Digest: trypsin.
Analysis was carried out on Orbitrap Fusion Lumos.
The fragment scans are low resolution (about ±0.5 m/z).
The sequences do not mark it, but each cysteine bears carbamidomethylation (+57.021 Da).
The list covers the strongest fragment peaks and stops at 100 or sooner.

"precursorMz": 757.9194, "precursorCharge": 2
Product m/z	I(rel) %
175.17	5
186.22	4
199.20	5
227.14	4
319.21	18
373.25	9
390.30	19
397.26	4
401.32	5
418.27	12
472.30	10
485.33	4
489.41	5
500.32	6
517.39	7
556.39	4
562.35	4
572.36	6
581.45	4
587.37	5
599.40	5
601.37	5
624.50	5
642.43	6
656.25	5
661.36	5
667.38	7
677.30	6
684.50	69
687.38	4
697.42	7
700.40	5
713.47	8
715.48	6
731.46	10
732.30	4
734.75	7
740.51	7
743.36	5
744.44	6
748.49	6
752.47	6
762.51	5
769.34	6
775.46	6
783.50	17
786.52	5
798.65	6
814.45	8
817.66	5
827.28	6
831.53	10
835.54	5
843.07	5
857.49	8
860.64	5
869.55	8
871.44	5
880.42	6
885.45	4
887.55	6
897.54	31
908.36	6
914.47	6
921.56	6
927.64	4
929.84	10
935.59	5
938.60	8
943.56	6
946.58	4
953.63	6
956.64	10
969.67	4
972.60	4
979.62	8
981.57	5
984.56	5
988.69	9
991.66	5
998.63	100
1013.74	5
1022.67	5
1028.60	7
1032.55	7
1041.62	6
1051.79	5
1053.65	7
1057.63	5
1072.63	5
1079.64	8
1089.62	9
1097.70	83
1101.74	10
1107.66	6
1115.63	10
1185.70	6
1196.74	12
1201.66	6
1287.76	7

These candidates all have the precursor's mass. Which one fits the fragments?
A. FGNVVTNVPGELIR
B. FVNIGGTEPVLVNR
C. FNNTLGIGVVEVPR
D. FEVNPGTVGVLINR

The answer is A. Match counts for b and y ions: 15 for A, 6 for B, 5 for C and 4 for D.

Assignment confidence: 99%
Matched peaks:
| m/z | ion |
|---|---|
| 175.17 | y1 |
| 319.21 | b3 |
| 390.30 | a4 |
| 418.27 | b4 |
| 489.41 | a5 |
| 500.32 | b5-NH3 |
| 517.39 | b5 |
| 587.37 | y5 |
| 601.37 | b6-NH3 |
| 684.50 | y6 |
| 715.48 | b7-NH3 |
| 783.50 | y7 |
| 814.45 | b8-NH3 |
| 831.53 | b8 |
| 897.54 | y8 |
| 981.57 | y9-NH3 |
| 998.63 | y9 |
| 1079.64 | y10-H2O |
| 1097.70 | y10 |
| 1196.74 | y11 |